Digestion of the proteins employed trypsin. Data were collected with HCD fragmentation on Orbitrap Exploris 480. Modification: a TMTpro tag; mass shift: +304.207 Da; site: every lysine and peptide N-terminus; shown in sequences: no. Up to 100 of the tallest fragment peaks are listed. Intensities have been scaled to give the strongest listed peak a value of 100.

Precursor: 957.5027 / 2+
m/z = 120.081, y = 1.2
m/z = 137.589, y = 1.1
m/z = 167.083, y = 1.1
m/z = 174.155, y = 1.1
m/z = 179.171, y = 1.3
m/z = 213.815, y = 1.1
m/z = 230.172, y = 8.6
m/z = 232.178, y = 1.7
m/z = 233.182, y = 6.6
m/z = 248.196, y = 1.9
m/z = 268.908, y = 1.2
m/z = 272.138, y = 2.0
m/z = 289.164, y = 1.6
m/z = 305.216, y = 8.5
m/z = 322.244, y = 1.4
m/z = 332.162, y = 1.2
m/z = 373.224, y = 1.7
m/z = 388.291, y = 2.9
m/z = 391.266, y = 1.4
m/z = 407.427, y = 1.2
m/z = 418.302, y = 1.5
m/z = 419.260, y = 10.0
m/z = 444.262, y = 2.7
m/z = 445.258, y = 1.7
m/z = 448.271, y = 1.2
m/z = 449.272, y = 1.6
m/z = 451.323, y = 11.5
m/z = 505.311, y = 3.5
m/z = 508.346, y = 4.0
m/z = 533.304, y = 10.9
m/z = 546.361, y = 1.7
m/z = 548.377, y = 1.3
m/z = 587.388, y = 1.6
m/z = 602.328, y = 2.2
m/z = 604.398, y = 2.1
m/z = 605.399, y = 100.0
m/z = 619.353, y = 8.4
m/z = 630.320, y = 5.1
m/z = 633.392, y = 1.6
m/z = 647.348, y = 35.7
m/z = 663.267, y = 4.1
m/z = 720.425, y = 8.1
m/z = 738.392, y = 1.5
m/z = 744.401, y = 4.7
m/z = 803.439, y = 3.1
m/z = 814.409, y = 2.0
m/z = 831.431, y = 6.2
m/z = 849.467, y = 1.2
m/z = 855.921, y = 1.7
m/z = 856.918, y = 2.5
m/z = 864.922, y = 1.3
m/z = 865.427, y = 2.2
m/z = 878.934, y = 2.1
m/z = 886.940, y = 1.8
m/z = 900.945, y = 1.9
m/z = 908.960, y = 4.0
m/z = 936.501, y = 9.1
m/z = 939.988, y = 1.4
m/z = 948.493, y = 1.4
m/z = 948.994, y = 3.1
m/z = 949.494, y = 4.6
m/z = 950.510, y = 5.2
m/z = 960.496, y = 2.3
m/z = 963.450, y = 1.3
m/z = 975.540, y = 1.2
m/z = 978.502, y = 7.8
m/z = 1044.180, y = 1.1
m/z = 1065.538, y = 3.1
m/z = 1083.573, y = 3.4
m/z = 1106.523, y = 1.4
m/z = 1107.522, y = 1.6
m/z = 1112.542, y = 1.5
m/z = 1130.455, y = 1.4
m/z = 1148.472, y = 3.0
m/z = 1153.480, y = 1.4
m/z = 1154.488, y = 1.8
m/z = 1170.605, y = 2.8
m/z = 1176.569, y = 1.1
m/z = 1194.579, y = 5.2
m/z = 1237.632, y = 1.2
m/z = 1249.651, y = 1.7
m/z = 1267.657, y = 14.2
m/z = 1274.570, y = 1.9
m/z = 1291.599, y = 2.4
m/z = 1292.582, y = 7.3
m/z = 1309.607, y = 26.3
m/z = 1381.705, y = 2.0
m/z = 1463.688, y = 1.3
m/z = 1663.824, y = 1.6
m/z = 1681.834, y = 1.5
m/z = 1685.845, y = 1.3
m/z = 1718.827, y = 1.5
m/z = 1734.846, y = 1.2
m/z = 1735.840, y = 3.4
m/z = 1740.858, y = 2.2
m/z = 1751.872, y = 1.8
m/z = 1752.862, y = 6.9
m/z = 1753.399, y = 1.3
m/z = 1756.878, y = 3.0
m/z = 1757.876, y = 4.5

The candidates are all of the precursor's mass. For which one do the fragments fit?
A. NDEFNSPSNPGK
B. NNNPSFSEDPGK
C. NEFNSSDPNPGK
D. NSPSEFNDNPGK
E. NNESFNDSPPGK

B, namely NNNPSFSEDPGK. For the b and y ions, the match counts are 6 for A, 20 for B, 6 for C, 7 for D and 8 for E.

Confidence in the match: high, 99%
Peak labels: 451.323 -> y1, 508.346 -> y2, 605.399 -> y3, 720.425 -> y4, 849.467 -> y5, 936.501 -> y6, 1083.573 -> y7, 1170.605 -> y8, 1267.657 -> y9, 1381.705 -> y10, 419.260 -> b1, 533.304 -> b2, 647.348 -> b3, 744.401 -> b4, 831.431 -> b5, 978.502 -> b6, 1065.538 -> b7, 1194.579 -> b8, 1309.607 -> b9, 1463.688 -> b11, 587.388 -> y3-H2O, 1249.651 -> y9-H2O, 630.320 -> b3-NH3, 814.409 -> b5-NH3, 960.496 -> b6-H2O, 1176.569 -> b8-H2O, 1291.599 -> b9-H2O, 1292.582 -> b9-NH3, 391.266 -> a1, 505.311 -> a2, 619.353 -> a3, 803.439 -> a5, 950.510 -> a6, 948.493 -> p-H2O 2+, 948.994 -> p-NH3 2+, 332.162 -> int. PSF, 663.267 -> int. PSFSED, 120.081 -> imm(F), 305.216 -> whole tag, 949.494 -> p-NH3 2+ M+1